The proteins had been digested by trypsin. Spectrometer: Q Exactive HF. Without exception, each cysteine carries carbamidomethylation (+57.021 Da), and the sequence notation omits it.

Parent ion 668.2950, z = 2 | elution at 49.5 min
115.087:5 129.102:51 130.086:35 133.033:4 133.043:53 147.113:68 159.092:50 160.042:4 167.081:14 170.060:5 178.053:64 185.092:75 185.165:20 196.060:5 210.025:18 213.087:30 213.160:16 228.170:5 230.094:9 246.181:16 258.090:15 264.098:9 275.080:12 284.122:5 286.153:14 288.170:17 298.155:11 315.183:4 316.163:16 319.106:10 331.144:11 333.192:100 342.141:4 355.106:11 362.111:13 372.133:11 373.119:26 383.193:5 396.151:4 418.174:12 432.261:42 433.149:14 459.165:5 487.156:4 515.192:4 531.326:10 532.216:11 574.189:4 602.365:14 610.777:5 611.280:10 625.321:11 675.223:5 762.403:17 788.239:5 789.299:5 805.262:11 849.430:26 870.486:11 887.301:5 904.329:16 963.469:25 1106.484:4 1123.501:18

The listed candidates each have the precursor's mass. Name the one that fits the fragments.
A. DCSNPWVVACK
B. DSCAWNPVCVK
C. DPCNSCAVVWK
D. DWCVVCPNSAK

The peptide is DPCNSCAVVWK (C). How many b and y ions does each candidate match? 4 for A, 3 for B, 16 for C and 2 for D.

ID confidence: 99%
Assigned peaks: 129.10 is y1-18; 130.09 is y1-17; 133.04 is immonium C(cam); 147.11 is y1; 159.09 is immonium W; 185.09 is a2; 213.09 is b2; 230.09 is int. PC-28; 258.09 is int. PC; 275.08 is int. CN; 286.15 is int. VW; 315.18 is y2-18; 316.16 is y2-17; 319.11 is int. SCA; 331.14 is int. CAV; 333.19 is y2; 355.11 is b3-18; 362.11 is int. CNS; 372.13 is int. PCN; 373.12 is b3; 418.17 is int. SCAV; 432.26 is y3; 433.15 is int. NSCA; 459.17 is a4; 487.16 is b4; 531.33 is y4; 574.19 is b5; 602.37 is y5; 610.78 is y10^2+; 762.40 is y6; 788.24 is b7-17; 805.26 is b7; 849.43 is y7; 887.30 is b8-17; 904.33 is b8; 963.47 is y8; 1106.48 is y9-17; 1123.50 is y9